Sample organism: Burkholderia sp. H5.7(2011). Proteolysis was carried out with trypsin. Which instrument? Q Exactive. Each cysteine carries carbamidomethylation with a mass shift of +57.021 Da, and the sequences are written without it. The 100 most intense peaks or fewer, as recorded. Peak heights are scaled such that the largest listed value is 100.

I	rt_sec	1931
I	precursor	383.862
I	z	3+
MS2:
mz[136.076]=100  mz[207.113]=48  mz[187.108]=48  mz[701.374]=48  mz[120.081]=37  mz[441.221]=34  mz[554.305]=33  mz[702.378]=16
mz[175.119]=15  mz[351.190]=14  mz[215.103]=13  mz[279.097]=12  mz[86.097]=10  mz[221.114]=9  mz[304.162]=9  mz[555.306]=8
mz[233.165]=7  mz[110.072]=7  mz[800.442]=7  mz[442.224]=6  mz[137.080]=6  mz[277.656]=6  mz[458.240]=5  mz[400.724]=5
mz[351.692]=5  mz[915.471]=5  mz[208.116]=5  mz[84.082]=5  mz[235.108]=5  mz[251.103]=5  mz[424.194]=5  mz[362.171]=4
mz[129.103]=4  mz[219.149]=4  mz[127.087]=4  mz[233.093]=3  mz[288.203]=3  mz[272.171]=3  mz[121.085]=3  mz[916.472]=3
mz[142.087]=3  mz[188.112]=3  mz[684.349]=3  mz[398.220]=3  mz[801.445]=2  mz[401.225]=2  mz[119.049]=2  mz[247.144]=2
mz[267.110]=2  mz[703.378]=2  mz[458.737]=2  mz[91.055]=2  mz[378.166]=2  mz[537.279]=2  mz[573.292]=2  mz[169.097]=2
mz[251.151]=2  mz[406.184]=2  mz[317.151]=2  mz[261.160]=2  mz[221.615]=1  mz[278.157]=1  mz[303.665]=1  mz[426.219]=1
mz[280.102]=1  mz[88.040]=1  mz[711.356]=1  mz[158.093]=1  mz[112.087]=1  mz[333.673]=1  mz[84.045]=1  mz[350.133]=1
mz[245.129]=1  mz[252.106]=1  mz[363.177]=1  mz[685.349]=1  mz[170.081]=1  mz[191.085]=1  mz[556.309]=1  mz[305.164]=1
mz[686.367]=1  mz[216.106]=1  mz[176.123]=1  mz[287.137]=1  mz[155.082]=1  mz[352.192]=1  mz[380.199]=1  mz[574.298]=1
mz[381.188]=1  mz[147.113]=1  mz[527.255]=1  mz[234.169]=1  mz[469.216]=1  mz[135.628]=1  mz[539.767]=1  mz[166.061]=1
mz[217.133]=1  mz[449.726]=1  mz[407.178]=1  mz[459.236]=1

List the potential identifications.
AYDVFLHER, 99%

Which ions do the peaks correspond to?
imm. E-H2O at 84.045 | imm. L/I at 86.097 | imm. D at 88.040 | imm. H at 110.072 | imm. R-NH3 at 112.087 | imm. F at 120.081 | imm. F 13C at 121.085 | imm. Y at 136.076 | imm. Y 13C at 137.080 | y1-NH3 at 158.093 | y1 at 175.119 | y1 13C at 176.123 | int DV-CO at 187.108 | int DV-CO 13C at 188.112 | a2 at 207.113 | a2 13C at 208.116 | int DV at 215.103 | int DV 13C at 216.106 | int VF-CO at 219.149 | y3++ at 221.114 | y3++ 13C at 221.615 | int FL-CO at 233.165 | int FL-CO 13C at 234.169 | b2 at 235.108 | int VF at 247.144 | int YD-CO at 251.103 | int LH at 251.151 | int YD-CO 13C at 252.106 | int FL at 261.160 | int HE at 267.110 | y4++ at 277.656 | y4++ 13C at 278.157 | int YD at 279.097 | int YD 13C at 280.102 | y2-NH3 at 287.137 | y2 at 304.162 | y2 13C at 305.164 | b3 at 350.133 | y5++ at 351.190 | y5++ 13C at 351.692 | y5++ 13C2 at 352.192 | int DVF at 362.171 | int DVF 13C at 363.177 | int YDV at 378.166 | int FLH at 398.220 | y6++ at 400.724 | y6++ 13C at 401.225 | y3-NH3 at 424.194 | y3 at 441.221 | y3 13C at 442.224 | y7-NH3++ at 449.726 | y7++ at 458.240 | y7++ 13C at 458.737 | y7++ 13C2 at 459.236 | y4-NH3 at 537.279 | y8++ at 539.767 | y4 at 554.305 | y4 13C at 555.306 | y4 13C2 at 556.309 | y5-NH3 at 684.349 | y5-NH3 13C at 685.349 | y5 at 701.374 | y5 13C at 702.378 | y5 13C2 at 703.378 | y6 at 800.442 | y6 13C at 801.445 | y7 at 915.471 | y7 13C at 916.472

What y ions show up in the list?
y1, y2, y3, y4, y5, y6, y7 and y8.

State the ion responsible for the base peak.
The peak at m/z 136.076 is imm. Y: the immonium ion of tyrosine.

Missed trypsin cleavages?
No missed cleavages.

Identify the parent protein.
Lrp/AsnC family transcriptional regulator (JAO13_25695, A0A8I1AV31, Burkholderia cepacia), residues 121 to 129 (not unique: other genes encoding it, 1).